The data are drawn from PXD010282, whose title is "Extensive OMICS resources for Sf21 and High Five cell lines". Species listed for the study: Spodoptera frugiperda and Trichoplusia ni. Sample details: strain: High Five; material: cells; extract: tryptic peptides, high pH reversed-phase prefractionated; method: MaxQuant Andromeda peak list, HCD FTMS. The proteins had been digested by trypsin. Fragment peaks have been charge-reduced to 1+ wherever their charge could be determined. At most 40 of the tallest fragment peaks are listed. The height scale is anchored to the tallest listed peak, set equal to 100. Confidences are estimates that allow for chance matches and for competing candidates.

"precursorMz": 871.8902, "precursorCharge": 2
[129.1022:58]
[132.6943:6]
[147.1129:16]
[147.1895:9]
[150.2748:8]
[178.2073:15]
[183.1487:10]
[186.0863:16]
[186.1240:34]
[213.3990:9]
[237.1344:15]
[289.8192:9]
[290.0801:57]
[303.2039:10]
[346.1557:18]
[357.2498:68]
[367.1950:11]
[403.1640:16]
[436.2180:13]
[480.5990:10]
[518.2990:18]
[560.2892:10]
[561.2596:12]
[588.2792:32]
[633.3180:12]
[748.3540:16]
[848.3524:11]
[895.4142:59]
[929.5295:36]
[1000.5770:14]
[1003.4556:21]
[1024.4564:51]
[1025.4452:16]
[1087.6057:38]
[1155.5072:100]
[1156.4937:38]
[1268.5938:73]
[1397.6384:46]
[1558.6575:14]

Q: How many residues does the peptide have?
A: It contains 15 residues.

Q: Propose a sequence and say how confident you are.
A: GKC(cam)ELMEFDDSQGVK (0.99)

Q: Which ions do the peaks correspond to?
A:
y1-H2O 129.1022
y1 147.1129
internal-QG 186.0863
b2 186.1240
internal-C(cam)E 290.0801
y3 303.2039
b3 346.1557
internal-C(cam)EL 403.1640
y5 518.2990
a5 560.2892
b5 588.2792
y6 633.3180
y7 748.3540
b7 848.3524
y8 895.4142
y9 1024.4564
y10 1155.5072
y11 1268.5938
y12 1397.6384